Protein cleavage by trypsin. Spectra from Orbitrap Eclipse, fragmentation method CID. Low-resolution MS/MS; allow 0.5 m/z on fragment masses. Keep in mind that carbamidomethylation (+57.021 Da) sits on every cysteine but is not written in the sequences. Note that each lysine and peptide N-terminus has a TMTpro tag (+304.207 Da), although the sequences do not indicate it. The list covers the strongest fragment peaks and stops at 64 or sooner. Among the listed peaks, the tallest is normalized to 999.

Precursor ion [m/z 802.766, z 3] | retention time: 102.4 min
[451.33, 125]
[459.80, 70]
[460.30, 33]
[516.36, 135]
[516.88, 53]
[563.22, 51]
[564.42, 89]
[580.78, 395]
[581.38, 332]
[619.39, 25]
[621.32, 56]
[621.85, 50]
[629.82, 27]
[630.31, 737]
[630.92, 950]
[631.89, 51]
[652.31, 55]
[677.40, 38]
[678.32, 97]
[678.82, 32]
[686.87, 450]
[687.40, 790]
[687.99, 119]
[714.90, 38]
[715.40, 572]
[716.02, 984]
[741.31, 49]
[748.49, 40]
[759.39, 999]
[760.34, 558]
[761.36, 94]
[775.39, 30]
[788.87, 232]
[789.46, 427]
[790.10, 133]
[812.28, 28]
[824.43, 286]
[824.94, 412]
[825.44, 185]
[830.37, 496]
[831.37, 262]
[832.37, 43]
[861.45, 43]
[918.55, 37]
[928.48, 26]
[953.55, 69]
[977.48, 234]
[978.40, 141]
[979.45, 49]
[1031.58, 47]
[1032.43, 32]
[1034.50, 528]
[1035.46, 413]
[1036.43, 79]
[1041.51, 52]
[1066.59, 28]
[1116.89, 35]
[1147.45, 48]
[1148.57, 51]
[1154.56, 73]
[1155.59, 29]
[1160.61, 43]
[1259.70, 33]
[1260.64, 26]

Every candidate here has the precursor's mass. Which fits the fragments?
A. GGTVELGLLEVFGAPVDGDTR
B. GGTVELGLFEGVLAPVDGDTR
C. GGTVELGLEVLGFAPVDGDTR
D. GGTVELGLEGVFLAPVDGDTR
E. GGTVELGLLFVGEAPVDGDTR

Pick C, GGTVELGLEVLGFAPVDGDTR.

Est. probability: 0.99
Matched peaks: 516.36 -> b8++, 563.22 -> y5, 619.39 -> b4, 630.31 -> b10++, 678.32 -> b11-H2O++ or b11-NH3++, 687.40 -> b11++, 715.40 -> b12++, 741.31 -> y7-H2O, 748.49 -> b5, 759.39 -> y7, 760.34 -> y7 M+1, 788.87 -> b13++, 824.94 -> b14++, 830.37 -> y8, 831.37 -> y8 M+1, 861.45 -> b6, 918.55 -> b7, 977.48 -> y9, 978.40 -> y9 M+1, 1031.58 -> b8, 1032.43 -> b8 M+1, 1034.50 -> y10, 1035.46 -> y10 M+1, 1147.45 -> y11, 1160.61 -> b9, 1259.70 -> b10, 1260.64 -> b10 M+1